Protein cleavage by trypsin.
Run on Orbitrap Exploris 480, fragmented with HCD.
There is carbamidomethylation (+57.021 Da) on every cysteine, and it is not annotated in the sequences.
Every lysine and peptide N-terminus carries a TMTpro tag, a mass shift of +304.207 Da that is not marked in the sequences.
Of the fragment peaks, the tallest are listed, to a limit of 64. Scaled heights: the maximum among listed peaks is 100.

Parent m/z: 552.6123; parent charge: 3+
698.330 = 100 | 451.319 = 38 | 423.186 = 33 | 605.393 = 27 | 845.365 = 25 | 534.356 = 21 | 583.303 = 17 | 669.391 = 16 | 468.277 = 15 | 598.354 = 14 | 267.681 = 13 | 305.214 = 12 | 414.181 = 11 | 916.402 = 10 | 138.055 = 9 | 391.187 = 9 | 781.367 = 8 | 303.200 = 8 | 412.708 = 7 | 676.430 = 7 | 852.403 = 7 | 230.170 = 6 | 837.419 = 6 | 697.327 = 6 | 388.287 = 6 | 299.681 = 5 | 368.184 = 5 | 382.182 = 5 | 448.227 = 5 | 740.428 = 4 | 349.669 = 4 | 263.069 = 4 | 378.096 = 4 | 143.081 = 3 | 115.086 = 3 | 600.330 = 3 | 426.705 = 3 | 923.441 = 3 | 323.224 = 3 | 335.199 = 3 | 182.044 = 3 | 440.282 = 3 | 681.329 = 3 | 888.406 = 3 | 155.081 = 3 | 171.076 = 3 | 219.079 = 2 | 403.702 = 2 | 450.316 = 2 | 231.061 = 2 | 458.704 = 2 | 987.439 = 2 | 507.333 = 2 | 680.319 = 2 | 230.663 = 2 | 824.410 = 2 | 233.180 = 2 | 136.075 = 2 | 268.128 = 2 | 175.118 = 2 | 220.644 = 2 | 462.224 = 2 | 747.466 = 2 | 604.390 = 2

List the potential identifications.
YDDM[+15.9949]AAAM[+15.9949]K (prob. 99%)

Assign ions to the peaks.
451.319 → y1
598.354 → y2
299.681 → y2²⁺
669.391 → y3
335.199 → y3²⁺
740.428 → y4
468.277 → b1
583.303 → b2
698.330 → b3
845.365 → b4
916.402 → b5
987.439 → b6
534.356 → y2-CH4SO
267.681 → y2-CH4SO²⁺
605.393 → y3-CH4SO
303.200 → y3-CH4SO²⁺
676.430 → y4-CH4SO
747.466 → y5-CH4SO
680.319 → b3-H2O
781.367 → b4-CH4SO
852.403 → b5-CH4SO
923.441 → b6-CH4SO
440.282 → a1
888.406 → a5
115.086 → int. AA-CO
143.081 → int. AA
219.079 → int. M[+15.9949]A
231.061 → int. DD
263.069 → int. DM[+15.9949]
378.096 → int. DDM[+15.9949]
136.075 → Imm-Y
305.214 → intact tag

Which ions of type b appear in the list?
b1, b2, b3, b4, b5 and b6.

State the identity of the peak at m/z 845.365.
m/z 845.365 = b4; the first 4 residues (YDDM), charge 1+.

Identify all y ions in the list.
y1, y2, y3 and y4.

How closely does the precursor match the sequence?
Calc. m/z 552.6137, error -2.5 ppm.